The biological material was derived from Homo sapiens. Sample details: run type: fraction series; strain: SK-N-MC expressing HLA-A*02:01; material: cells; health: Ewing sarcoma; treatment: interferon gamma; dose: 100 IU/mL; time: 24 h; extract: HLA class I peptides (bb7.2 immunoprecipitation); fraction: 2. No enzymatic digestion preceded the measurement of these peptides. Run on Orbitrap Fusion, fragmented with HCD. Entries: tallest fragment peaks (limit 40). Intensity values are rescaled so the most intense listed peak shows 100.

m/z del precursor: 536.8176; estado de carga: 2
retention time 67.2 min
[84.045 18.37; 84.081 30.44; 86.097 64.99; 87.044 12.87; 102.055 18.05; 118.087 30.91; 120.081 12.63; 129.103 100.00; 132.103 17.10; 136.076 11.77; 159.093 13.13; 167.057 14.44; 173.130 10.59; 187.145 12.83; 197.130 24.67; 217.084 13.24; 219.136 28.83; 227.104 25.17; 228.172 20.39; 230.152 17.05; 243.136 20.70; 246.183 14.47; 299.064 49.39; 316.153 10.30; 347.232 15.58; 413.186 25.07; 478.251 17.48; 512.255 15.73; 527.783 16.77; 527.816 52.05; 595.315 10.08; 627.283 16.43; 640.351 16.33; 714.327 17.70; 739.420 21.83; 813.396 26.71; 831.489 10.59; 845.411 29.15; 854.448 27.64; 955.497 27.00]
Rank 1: QLEELITKV - very strong, 99%
Mods: none
Elemental formula: C48H85N11O16
Bonds covered: 4 of 8
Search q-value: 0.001
Protein: Retinoic acid receptor gamma (RARG, P13631)
Species: Homo sapiens
Observed mass: 1071.621 Da
Fragment matches: 84.05: imm. E-H2O, 84.08: imm. K-NH3, 86.10: imm. L/I, 102.06: imm. E, 118.09: y1, 228.17: y2-H2O, 246.18: y2, 347.23: y3, 527.82: p-H2O^2, 595.32: b5-H2O, 831.49: y7